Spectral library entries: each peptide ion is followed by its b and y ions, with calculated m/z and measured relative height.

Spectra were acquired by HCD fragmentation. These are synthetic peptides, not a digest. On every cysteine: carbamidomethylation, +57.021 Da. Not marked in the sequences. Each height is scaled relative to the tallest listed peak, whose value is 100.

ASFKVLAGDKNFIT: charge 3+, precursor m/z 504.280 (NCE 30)
* [120.066,100%] y1
* [159.076,16%] b2
* [233.150,4%] y2
* [306.145,3%] b3
* [359.218,2%] b7++
* [434.240,11%] b4
* [509.290,5%] b10++
* [533.308,34%] b5
* [566.311,35%] b11++
* [603.348,9%] y11++
* [639.846,59%] b12++
* [646.392,37%] b6
* [676.882,2%] y12++
* [696.388,4%] b13++
* [717.429,20%] b7
* [774.451,4%] b8
* [794.404,6%] y7
* [865.441,2%] y8
* [889.478,16%] b9
* [1017.573,7%] b10
* [1131.616,2%] b11

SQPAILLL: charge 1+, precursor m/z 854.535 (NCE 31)
* [216.098,74%] b2
* [245.186,9%] y2
* [313.151,13%] b3
* [384.188,100%] b4
* [497.272,82%] b5
* [610.356,70%] b6
* [639.444,62%] y6
* [723.440,24%] b7

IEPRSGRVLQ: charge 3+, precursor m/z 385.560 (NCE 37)
* [147.076,23%] y1
* [243.134,7%] b2
* [260.160,5%] y2
* [398.725,2%] b7++
* [408.246,4%] y7++
* [448.259,25%] b8++
* [456.772,100%] y8++
* [521.294,9%] y9++
* [572.352,4%] y5
* [659.383,19%] y6

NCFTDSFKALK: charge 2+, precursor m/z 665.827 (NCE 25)
* [147.113,22%] y1
* [260.197,11%] y2
* [275.081,100%] b2
* [331.234,19%] y3
* [422.149,30%] b3
* [459.329,8%] y4
* [523.197,9%] b4
* [528.790,6%] y9++
* [536.232,6%] b9++
* [592.774,2%] b10++
* [606.397,5%] y5
* [608.805,62%] y10++
* [638.224,8%] b5
* [693.429,24%] y6
* [725.256,2%] b6
* [808.456,26%] y7
* [872.324,3%] b7
* [909.504,70%] y8
* [1000.419,2%] b8
* [1056.572,99%] y9
* [1071.456,9%] b9
* [1184.541,18%] b10
* [1216.603,2%] y10

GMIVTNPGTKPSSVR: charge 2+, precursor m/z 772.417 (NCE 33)
* [175.119,6%] y1
* [189.069,17%] b2
* [274.187,1%] y2
* [302.153,51%] b3
* [361.219,1%] y3
* [401.222,12%] b4
* [464.764,24%] y9++
* [502.269,7%] b5
* [521.786,12%] y10++
* [545.304,29%] y5
* [572.309,19%] y11++
* [616.312,3%] b6
* [621.844,18%] y12++
* [673.399,7%] y6
* [678.386,9%] y13++
* [774.447,4%] y7
* [831.468,11%] y8
* [928.521,100%] y9
* [1042.564,28%] y10
* [1143.612,44%] y11
* [1242.680,14%] y12
* [1355.764,2%] y13

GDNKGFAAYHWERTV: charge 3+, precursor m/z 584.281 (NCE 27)
* [110.071,20%] immonium H
* [118.086,2%] y1
* [173.056,4%] b2
* [219.134,1%] y2
* [287.099,3%] b3
* [375.235,4%] y3
* [414.212,33%] y6++
* [415.194,2%] b4
* [472.215,2%] b5
* [495.743,11%] y7++
* [504.278,16%] y4
* [531.244,24%] b10++
* [566.780,14%] y9++
* [619.283,6%] b6
* [624.283,3%] b11++
* [640.315,13%] y10++
* [668.825,100%] y11++
* [690.357,53%] y5
* [732.873,16%] y12++
* [761.358,7%] b8
* [789.894,6%] y13++
* [827.416,16%] y6
* [924.421,12%] b9
* [990.479,4%] y7
* [1061.480,3%] b10

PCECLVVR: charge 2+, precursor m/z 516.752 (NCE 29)
* [175.119,20%] y1
* [258.091,42%] b2
* [274.187,10%] y2
* [373.256,10%] y3
* [387.133,12%] b3
* [468.225,17%] y7++
* [486.340,10%] y4
* [547.164,5%] b4
* [646.370,36%] y5
* [660.248,5%] b5
* [775.413,93%] y6
* [935.444,100%] y7

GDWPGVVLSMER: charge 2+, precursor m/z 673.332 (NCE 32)
* [175.119,7%] y1
* [304.162,2%] y2
* [359.135,7%] b3
* [435.202,5%] y3
* [456.188,3%] b4
* [494.268,57%] y9++
* [522.234,24%] y4
* [587.308,6%] y10++
* [612.278,2%] b6
* [635.318,40%] y5
* [711.346,1%] b7
* [734.387,54%] y6
* [833.455,14%] y7
* [890.476,47%] y8
* [987.529,100%] y9

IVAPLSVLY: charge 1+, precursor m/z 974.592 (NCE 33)
* [182.081,4%] y1
* [213.160,46%] b2
* [284.197,32%] b3
* [295.165,42%] y2
* [381.250,85%] b4
* [481.266,7%] y4
* [494.334,29%] b5
* [581.366,85%] b6
* [680.434,46%] b7
* [691.403,100%] y6
* [762.440,26%] y7
* [793.518,12%] b8

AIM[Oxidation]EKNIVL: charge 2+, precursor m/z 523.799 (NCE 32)
* [132.102,72%] y1
* [185.128,29%] b2
* [231.170,45%] y2
* [332.164,15%] b3
* [408.718,9%] b7++
* [589.301,21%] b5
* [703.344,92%] b6
* [816.428,100%] b7
* [862.470,19%] y7
* [915.497,16%] b8

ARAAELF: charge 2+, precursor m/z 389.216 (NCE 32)
* [166.086,43%] y1
* [228.146,3%] b2
* [279.170,3%] y2
* [299.183,2%] b3
* [370.220,12%] b4
* [499.262,100%] b5
* [612.346,17%] b6